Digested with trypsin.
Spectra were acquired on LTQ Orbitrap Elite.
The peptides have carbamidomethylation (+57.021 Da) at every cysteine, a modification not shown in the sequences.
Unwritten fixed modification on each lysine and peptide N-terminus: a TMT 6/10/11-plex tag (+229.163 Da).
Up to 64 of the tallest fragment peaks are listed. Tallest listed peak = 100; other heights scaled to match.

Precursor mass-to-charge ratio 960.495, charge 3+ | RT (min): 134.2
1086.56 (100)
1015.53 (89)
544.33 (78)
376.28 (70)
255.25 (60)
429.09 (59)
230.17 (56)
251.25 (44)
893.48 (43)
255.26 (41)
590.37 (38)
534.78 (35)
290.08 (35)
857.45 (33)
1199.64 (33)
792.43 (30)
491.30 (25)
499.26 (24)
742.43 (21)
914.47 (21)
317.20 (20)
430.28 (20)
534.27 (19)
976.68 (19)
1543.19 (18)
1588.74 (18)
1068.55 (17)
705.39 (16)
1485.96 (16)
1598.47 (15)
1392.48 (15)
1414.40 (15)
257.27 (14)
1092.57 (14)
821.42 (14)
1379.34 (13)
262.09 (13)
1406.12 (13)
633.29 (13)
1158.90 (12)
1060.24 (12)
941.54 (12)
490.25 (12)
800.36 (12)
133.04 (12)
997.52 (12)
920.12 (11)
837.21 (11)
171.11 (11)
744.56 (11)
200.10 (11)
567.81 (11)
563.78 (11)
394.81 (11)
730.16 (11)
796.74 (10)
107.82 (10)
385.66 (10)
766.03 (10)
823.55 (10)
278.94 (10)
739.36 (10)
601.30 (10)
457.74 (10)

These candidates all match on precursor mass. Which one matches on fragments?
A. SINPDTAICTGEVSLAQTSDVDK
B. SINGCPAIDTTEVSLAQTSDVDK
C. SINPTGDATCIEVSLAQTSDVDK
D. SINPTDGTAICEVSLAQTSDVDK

The peptide is SINPTDGTAICEVSLAQTSDVDK (D). Totals of matched b and y ions: 11 for A, 10 for B, 13 for C and 16 for D.

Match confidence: firm, 99%
What each peak is: y_1 376.28, y_2 491.30, y_3 590.37, y_4 705.39, y_5 792.43, y_6 893.48, y_8 1092.57, b_1 317.20, b_2 430.28, b_3 544.33, b_5 742.43, b_6 857.45, b_7 914.47, b_8 1015.53, b_9 1086.56, b_10 1199.64, b_8-H2O 997.52, b_9-H2O 1068.55, int. AQ 200.10, int. CE-CO 262.09, int. CE 290.08, immonium C(cam) 133.04, intact tag 230.17